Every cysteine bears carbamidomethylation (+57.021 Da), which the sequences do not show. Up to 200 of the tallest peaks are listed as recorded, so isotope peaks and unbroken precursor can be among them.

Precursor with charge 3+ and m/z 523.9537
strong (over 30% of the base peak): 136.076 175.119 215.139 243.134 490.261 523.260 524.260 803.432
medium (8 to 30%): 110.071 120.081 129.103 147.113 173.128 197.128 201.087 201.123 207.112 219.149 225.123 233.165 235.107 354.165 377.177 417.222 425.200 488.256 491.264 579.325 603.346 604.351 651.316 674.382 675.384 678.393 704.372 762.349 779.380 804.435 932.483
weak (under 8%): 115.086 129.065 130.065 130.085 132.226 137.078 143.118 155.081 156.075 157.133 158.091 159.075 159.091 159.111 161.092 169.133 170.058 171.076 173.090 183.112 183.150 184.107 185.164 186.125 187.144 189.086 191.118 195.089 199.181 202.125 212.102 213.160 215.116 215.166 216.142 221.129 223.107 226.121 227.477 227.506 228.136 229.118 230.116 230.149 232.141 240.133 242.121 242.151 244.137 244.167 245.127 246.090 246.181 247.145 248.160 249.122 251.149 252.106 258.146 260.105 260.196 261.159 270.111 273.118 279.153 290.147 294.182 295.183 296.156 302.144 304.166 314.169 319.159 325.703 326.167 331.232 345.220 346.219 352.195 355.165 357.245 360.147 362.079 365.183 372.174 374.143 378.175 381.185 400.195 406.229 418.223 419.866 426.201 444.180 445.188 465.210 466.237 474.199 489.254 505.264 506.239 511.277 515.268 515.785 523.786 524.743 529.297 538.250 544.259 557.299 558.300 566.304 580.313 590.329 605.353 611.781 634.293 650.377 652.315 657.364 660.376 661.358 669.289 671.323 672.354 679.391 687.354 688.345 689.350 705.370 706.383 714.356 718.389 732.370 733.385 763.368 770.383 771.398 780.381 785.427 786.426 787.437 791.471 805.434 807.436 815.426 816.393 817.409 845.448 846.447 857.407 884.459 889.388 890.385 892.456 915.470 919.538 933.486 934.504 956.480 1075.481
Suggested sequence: TLHNLVIQYAGQGR - almost certain
Monoisotopic mass: 1568.8423 Da
Bond coverage: 11 of 13
Protein match: Kinesin light chain 3 (KLC3, Q2TBQ9)
Position in protein: 209-222
Measured neutral mass: 1568.839 Da
Residues whose order the peaks leave open: T1-L2, G11-Q12
Annotated peaks: 110.071 is imm. H | 136.076 is imm. Y | 137.078 is imm. Y iso1 | 158.091 is y1-NH3 | 175.119 is y1 | 187.144 is a2 | 197.128 is b2-H2O | 215.116 is y2-NH3 | 215.139 is b2 | 216.142 is b2 iso1 | 232.141 is y2 | 326.167 is y6 2+ | 352.195 is b3 | 400.195 is y4-NH3 | 417.222 is y4 | 418.223 is y4 iso1 | 466.237 is b4 | 488.256 is y5 | 579.325 is b5 | 634.293 is y6-NH3 | 651.316 is y6 | 652.315 is y6 iso1 | 660.376 is b6-H2O | 661.358 is b6-NH3 | 678.393 is b6 | 679.391 is b6 iso1 | 762.349 is y7-NH3 | 779.380 is y7 | 780.381 is y7 iso1 | 785.427 is prec 2+ | 791.471 is b7 | 892.456 is y8 | 919.538 is b8
Another precursor seems to contribute: ELEALISDR (2+, m/z 523.28): 243.134 is b2 | 290.147 is y2 | 372.174 is b3 | 377.177 is y3 | 490.261 is y4 | 603.346 is y5 | 674.382 is y6

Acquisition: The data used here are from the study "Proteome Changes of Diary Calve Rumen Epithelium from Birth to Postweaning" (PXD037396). The sample originates from Bos taurus. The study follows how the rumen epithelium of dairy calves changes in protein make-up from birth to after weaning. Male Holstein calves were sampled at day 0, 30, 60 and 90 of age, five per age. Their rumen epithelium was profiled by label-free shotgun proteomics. Sample details: strain: Holstein; material: rumen epithelium. Protease for the digest: trypsin. Fragment spectra were generated by HCD and measured on Q Exactive HF.